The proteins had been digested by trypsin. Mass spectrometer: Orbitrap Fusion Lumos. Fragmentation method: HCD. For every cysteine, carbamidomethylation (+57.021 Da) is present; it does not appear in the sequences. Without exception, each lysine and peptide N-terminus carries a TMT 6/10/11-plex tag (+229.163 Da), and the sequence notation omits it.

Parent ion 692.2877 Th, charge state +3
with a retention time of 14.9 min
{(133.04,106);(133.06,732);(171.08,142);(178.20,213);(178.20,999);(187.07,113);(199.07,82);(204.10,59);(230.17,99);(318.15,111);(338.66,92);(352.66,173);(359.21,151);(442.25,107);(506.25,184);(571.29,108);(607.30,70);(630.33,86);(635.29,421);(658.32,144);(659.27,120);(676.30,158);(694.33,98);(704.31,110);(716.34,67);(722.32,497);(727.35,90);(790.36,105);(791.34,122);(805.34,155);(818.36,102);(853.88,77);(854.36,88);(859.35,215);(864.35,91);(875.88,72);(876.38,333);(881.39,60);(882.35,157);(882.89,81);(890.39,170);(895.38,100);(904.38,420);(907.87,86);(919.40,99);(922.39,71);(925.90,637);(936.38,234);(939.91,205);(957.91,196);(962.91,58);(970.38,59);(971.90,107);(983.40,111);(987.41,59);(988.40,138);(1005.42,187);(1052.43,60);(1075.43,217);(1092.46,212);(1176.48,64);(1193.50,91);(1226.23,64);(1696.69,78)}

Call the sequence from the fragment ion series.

Precursor: m/z 692.2877; charge: 3+; neutral mass: 2073.841 Da.

y series, read from the C-terminus, starting from water plus a proton (19.018):
y1 133.06: +114.04 = N
y2 204.10: +71.04 = A
y ion 676.30: +472.20 = an unassigned stretch
y ion 805.34: +129.04 = E
y ion 876.38: +71.04 = A
y ion 1005.42: +129.04 = E
y ion 1092.46: +87.04 = S
y ion 1193.50: +101.04 = T
Subtracting the last y ion from MH+: 881.35 = an unassigned stretch

b fragments, read from the N-terminus, starting with one proton (1.007):
b1 359.21: +358.20 = E with the terminal +229.16
b2 506.25: +147.04 = M(+15.99)
b3 635.29: +129.04 = E
b4 722.32: +87.03 = S
b5 882.35: +160.03 = C(+57.02)
b6 983.40: +101.05 = T

The steps fix EM(ox)ESCTSEAE[472.20]AN, where a mass stands for residues that they leave open.

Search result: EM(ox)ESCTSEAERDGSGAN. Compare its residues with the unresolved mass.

RDGSG accounts for the 472.20 gap (calc. 472.203).
Total: 2073.842 Da calculated, 2073.841 Da from the precursor.

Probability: 99%
Fragment annotation:
133.04 immonium C(cam)
133.06 y1
187.07 y2-NH3
204.10 y2
230.17 cleaved tag
359.21 b1
442.25 b2-CH4SO
506.25 b2
571.29 b3-CH4SO
607.30 a3
635.29 b3
658.32 b4-CH4SO
659.27 y7-NH3
676.30 y7
694.33 a4
704.31 b4-H2O
722.32 b4
805.34 y8
818.36 b5-CH4SO
854.36 a5
859.35 y9-NH3
864.35 b13++
876.38 y9
882.35 b5
907.87 b14++
919.40 b6-CH4SO
936.38 b15++
971.90 b16++
983.40 b6
987.41 y10-H2O
988.40 y10-NH3
1005.42 y10
1052.43 b7-H2O
1075.43 y11-NH3
1092.46 y11
1176.48 y12-NH3
1193.50 y12